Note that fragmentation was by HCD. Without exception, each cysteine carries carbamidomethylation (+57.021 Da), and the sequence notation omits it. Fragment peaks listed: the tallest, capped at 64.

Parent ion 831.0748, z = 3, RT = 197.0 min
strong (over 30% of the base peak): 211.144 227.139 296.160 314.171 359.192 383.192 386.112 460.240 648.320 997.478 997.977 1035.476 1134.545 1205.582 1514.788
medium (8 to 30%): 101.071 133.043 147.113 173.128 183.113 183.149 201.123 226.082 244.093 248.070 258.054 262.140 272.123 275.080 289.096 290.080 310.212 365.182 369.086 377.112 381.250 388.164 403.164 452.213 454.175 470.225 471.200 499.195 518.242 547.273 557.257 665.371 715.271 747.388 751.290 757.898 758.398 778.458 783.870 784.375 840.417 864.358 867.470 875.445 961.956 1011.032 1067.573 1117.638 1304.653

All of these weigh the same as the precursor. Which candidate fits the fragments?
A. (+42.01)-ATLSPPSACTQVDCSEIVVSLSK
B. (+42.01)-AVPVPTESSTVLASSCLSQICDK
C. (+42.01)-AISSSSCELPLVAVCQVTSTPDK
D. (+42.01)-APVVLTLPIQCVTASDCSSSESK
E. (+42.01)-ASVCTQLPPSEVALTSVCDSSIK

Option C. Count the b and y ions that match: 1 for A, 2 for B, 17 for C, 1 for D and 1 for E.

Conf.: 99%
Ion assignments: 101.07 -> immonium Q, 133.04 -> immonium C(cam), 147.11 -> y1, 173.13 -> internal-IS-CO, 183.11 -> internal-IS-H2O, 183.15 -> internal-LP-CO, 201.12 -> internal-IS, 211.14 -> internal-LP, 227.14 -> b2, 248.07 -> internal-SC, 262.14 -> y2, 289.10 -> internal-CQ, 290.08 -> internal-CE, 296.16 -> b3-H2O, 310.21 -> internal-PLV, 314.17 -> b3, 359.19 -> y3, 377.11 -> internal-SCE, 381.25 -> internal-PLVA, 383.19 -> b4-H2O, 388.16 -> internal-VCQ, 403.16 -> internal-CEL, 460.24 -> y4, 470.23 -> b5-H2O, 518.24 -> y9^2, 547.27 -> y5, 557.26 -> b6-H2O, 648.32 -> y6, 747.39 -> y7, 757.90 -> y14^2, 758.40 -> y14^2 13C, 875.45 -> y8, 1035.48 -> y9, 1134.55 -> y10, 1205.58 -> y11, 1304.65 -> y12, 1514.79 -> y14